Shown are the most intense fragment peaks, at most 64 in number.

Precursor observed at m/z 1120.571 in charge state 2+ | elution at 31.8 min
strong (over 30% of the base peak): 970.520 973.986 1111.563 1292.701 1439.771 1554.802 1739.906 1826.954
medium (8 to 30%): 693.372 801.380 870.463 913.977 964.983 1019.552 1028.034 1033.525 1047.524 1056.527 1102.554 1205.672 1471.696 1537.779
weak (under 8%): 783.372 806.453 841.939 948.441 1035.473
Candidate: GQDLSGKDFSGQTLIRQDFK
Certainty: very strong
Modifications: none; Matched intensity: 89%; Cleavages seen: 13 of 19; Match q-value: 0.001; Precursor neutral mass: 2239.127 Da
Annotated peaks: y5 (693.372); y6 (806.453); y10 (1205.672); y11 (1292.701); y12 (1439.771); y13 (1554.802); y14(2+) (841.939); y15 (1739.906); y15(2+) (870.463); y16 (1826.954); y16(2+) (913.977); y17(2+) (970.520); y18(2+) (1028.034); b8 (801.380); b9 (948.441); b10 (1035.473); b18(2+) (973.986); b19(2+) (1047.524); y13-NH3 (1537.779); b8-H2O (783.372); b18-H2O(2+) (964.983); p-H2O(2+) (1111.563)

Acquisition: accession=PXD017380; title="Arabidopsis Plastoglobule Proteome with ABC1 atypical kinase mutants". Sample organism: Arabidopsis thaliana. Sample conditions: strain: Col-0; time: 2.5 weeks growth; medium: soil, 16 hour photoperiod. Enzymatic digestion was performed using trypsin. Data acquired on Q Exactive.